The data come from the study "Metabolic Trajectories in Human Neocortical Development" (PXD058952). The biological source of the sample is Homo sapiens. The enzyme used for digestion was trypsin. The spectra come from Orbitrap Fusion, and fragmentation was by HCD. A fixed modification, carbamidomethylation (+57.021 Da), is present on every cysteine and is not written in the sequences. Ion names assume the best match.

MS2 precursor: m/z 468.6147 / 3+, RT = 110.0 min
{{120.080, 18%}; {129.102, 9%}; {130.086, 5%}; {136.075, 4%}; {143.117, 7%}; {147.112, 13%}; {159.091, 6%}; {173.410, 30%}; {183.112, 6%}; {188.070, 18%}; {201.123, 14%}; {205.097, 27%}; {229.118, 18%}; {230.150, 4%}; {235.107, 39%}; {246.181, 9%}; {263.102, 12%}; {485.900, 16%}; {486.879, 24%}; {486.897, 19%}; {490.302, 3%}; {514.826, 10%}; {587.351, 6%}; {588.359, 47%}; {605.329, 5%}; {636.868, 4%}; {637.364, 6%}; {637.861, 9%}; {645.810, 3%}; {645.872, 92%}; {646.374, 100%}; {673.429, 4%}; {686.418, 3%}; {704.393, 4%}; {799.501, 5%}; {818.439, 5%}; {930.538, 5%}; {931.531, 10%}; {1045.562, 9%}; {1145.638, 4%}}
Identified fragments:
imm F 120.08
y1-H2O 129.10
y1-NH3 130.09
y1 147.11
a2 201.12
b2 229.12
internal SK[+14.0157] 230.15
internal FS 235.11
y2 246.18
internal DF 263.10
internal FSK[+14.0157]L 490.30
y9^2+ 514.83
y5 587.35
y10^2+ 588.36
b5 605.33
y11-H2O^2+ 636.87
y11-NH3^2+ 637.36
y11-NH3^2+ 13C 637.86
y11^2+ 645.87
y11^2+ 13C 646.37
y6 686.42
y7 799.50
b8 931.53
Match: IDFSK[+14.0157]LVNLNVK
Probability correct: 90%
Other possibilities: none
Modified residues: methylation on K5
Elemental formula: C65H110N16O18
Matched intensity: 70%
Backbone bonds with an ion: 9 of 11
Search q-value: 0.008
Stretches of unproven order: S4-K5, L9-N10